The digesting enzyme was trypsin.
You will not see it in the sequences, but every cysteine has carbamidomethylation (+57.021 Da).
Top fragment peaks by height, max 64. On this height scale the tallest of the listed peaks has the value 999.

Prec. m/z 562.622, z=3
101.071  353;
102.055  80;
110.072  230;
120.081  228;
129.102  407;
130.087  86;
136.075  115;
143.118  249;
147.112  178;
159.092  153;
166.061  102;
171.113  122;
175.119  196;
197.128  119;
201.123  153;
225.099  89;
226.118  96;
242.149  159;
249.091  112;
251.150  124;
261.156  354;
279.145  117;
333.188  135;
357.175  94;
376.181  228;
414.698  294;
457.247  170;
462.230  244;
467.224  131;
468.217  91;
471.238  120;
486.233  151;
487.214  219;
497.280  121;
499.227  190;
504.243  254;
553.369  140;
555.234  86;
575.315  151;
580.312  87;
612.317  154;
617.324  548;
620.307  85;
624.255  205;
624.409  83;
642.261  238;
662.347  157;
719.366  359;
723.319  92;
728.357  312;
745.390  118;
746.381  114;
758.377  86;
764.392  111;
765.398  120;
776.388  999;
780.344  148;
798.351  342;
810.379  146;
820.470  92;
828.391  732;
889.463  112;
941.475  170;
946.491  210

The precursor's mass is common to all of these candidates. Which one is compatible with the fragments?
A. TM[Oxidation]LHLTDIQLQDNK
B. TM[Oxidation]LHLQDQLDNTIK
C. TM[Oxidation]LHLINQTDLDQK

A, TM[Oxidation]LHLTDIQLQDNK.

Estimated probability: 99%
Assignments: 828.391 [b7] | 617.324 [y5] | 129.102 [y1-H2O] | 261.156 [y2] | 101.071 [imm(Q)] | 728.357 [y6-NH3] | 414.698 [b7++] | 504.243 [y4] | 462.230 [b8-H2O++] | 110.072 [imm(H)] | 376.181 [y3] | 487.214 [y4-NH3] | 499.227 [b4] | 147.112 [y1] | 941.475 [b8] | 612.317 [b5] | 486.233 [y4-H2O] | 810.379 [b7-H2O] | 467.224 [int. HLTD] | 471.238 [b8++] | 745.390 [y6] | 249.091 [b2] | 764.392 [b7-CH4SO] | 357.175 [int. DIQ] | 130.087 [y1-NH3]
Probable second peptide in the scan: HSSWGSVGLGGSLEASR, 3+, precursor 562.95. Ions: 175.119 [y1] | 225.099 [b2] | 333.188 [y3] | 555.234 [b5] | 575.315 [y5] | 642.261 [b6] | 662.347 [y6] | 719.366 [y7] | 776.388 [y8] | 798.351 [b8] | 946.491 [y10]